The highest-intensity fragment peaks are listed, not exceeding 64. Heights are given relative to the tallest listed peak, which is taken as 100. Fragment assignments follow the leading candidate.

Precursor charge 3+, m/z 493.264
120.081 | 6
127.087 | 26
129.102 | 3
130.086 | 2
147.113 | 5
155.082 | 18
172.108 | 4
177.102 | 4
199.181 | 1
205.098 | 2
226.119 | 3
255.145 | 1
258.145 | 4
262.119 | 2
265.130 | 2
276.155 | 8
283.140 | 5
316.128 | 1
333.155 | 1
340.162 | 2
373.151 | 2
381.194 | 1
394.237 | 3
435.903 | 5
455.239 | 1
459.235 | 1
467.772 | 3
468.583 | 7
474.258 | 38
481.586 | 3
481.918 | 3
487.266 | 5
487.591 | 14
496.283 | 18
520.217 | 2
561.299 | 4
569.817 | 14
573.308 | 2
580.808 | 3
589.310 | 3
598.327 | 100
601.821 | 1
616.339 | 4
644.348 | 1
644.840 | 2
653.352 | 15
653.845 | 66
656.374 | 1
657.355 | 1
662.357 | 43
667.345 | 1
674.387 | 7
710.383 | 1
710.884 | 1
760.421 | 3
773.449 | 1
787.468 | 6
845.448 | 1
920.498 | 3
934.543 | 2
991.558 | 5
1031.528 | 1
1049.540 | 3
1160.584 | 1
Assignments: 147.113 [y1], 276.155 [y2], 561.299 [y4], 674.387 [y5], 787.468 [y6], 394.237 [y6 2+], 934.543 [y7], 467.772 [y7 2+], 991.558 [y8], 496.283 [y8 2+], 569.817 [y9 2+], 598.327 [y10 2+], 662.357 [y11 2+], 710.884 [y12 2+], 474.258 [y12 3+], 155.082 [b2], 283.140 [b3], 340.162 [b4], 601.821 [b11 2+], 129.102 [y1-H2O], 130.086 [y1-NH3], 258.145 [y2-H2O], 656.374 [y5-H2O], 657.355 [y5-NH3], 653.352 [y11-H2O 2+], 653.845 [y11-NH3 2+], 265.130 [b3-H2O], 127.087 [a2], 255.145 [a3], 487.266 [precursor-H2O 3+], 487.591 [precursor-NH3 3+], 177.102 [int. GF-CO], 205.098 [int. GF], 226.119 [int. PQ], 262.119 [int. GFG], 333.155 [int. QGF], 120.081 [imm. F]
Match: GPQGFGFLLREEK
Confidence: firm, 99%
Modified residues: none | Formula: C68H104N18O19 | Cleavages seen: 11 of 12 | Order taken from the database: R10-E11

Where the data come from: Sample conditions: run type: standard. Fragmentation method: HCD. The peptides are synthetic standards.